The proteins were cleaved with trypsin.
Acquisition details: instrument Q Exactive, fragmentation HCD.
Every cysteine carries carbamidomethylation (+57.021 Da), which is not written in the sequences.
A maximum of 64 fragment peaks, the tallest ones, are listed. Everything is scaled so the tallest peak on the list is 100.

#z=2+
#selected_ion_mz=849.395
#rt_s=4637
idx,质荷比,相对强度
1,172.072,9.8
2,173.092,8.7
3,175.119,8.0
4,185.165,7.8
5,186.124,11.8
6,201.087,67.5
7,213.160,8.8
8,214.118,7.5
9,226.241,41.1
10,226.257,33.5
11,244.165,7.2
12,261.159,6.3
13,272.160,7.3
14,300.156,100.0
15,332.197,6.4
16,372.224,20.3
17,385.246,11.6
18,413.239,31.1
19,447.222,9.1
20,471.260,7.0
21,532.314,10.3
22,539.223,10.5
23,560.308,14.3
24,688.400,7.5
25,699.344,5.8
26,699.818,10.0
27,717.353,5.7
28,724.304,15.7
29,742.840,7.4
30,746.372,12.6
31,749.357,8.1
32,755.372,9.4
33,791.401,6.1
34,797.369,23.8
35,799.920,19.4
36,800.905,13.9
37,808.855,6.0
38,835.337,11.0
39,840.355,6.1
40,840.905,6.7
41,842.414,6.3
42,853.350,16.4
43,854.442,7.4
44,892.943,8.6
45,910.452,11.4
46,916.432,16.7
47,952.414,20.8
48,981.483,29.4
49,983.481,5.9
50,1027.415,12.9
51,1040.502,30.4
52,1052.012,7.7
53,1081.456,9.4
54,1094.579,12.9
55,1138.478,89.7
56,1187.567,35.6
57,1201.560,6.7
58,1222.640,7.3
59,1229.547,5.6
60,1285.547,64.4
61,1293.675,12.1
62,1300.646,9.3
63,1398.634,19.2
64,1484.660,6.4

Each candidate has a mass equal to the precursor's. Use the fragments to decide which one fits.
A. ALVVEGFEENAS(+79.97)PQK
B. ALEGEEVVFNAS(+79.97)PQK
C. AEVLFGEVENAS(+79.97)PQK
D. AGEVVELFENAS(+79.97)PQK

C, i.e. AEVLFGEVENAS(+79.97)PQK. Ion types: b and y; matched: 4 for A, 3 for B, 16 for C and 4 for D.

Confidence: 99%
Fragment assignments: 173.092 a2 | 185.165 internal VL-CO | 201.087 b2 | 213.160 internal VL | 261.159 internal LF | 272.160 a3 | 300.156 b3 | 372.224 y3 | 385.246 a4 | 413.239 b4 | 447.222 internal LFGE | 532.314 a5 | 539.223 y4 | 560.308 b5 | 699.818 y12(2+) | 724.304 y6 | 746.372 b7 | 749.357 y13(2+) | 755.372 y7-H3PO4 | 835.337 y7-H2O | 853.350 y7 | 854.442 y8-H3PO4 | 952.414 y8 | 983.481 y9-H3PO4 | 1040.502 y10-H3PO4 | 1081.456 y9 | 1138.478 y10 | 1187.567 y11-H3PO4 | 1285.547 y11 | 1300.646 y12-H3PO4 | 1398.634 y12